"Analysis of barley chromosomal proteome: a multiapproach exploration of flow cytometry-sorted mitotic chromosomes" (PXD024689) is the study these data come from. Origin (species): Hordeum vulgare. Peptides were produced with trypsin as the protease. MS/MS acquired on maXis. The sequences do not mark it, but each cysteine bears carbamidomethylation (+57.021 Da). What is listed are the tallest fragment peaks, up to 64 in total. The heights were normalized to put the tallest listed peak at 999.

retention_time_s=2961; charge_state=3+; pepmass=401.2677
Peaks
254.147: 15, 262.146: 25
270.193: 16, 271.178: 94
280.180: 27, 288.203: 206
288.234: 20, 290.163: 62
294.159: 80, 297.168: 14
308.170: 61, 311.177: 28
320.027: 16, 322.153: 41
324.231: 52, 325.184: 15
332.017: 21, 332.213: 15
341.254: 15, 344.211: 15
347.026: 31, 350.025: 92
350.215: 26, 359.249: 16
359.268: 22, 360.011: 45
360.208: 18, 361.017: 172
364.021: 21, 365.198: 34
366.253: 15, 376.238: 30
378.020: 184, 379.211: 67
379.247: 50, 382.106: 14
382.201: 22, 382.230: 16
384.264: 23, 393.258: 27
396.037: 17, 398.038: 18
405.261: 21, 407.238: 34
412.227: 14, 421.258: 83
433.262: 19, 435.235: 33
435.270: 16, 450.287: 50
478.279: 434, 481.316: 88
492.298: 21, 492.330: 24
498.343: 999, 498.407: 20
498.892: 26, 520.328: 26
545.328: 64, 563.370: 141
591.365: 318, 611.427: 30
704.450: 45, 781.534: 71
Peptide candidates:
1) ALVHGIIPILR (prob. 0.99)
PTMs: none
Monoisotopic mass: 1200.7707 Da
Matched intensity: 62%
Bond coverage: 5 of 10
Protein match: Lipoxygenase (LOC123399369, A0A8I6XVP8)
Position in protein: 268-278
Species: Hordeum vulgare
Neutral mass: 1200.781 Da
Order taken from the database: A1-H4, P8-I9, L10-R11
Explained peaks: 270.193: y2-H2O | 271.178: y2-NH3 | 288.203: y2 | 294.159: internal VHG | 324.231: internal IIP | 384.264: y3-NH3 | 421.258: b4 | 450.287: a5 | 478.279: b5 | 481.316: y4-NH3 | 498.343: y4 | 563.370: a6 | 591.365: b6 | 611.427: y5 | 704.450: b7 | 781.534: y7